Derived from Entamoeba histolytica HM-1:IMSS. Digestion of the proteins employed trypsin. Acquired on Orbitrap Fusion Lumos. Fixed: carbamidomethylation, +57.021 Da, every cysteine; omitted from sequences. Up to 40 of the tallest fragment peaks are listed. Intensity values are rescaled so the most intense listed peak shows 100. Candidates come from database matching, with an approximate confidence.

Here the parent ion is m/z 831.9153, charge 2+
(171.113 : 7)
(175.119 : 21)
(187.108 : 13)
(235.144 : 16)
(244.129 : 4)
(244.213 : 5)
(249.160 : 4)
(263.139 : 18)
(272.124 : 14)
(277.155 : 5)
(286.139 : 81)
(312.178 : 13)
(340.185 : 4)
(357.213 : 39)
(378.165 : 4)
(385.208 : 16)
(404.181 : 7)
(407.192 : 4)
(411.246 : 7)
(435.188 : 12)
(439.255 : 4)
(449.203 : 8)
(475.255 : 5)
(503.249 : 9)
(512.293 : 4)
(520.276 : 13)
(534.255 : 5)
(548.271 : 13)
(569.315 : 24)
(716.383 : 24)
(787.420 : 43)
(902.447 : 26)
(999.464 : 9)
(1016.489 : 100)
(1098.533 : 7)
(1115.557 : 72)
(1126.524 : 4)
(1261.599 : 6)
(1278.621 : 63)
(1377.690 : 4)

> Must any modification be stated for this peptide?
No modifications to list.

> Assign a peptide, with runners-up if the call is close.
LGDVYVNDAFGTVHR [firm]

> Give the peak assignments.
175.119 y1
312.178 y2
411.246 y3
512.293 y4
569.315 y5
716.383 y6
787.420 y7
902.447 y8
1016.489 y9
1115.557 y10
1278.621 y11
1377.690 y12
171.113 b2
286.139 b3
385.208 b4
548.271 b5
999.464 y9-NH3
1098.533 y10-NH3
1261.599 y11-NH3
357.213 a4
520.276 a5
235.144 int VY-CO
263.139 int VY
272.124 int GDV
378.165 int DVY
435.188 int GDVY

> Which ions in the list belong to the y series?
y1, y2, y3, y4, y5, y6, y7, y8, y9, y10, y11 and y12.

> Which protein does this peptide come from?
Phosphoglycerate kinase (EHI_188180, C4M192), residues 154 to 168.

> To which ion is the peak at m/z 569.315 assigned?
Peak m/z 569.315 -> y5: the last 5 residues (GTVHR), charge 1+.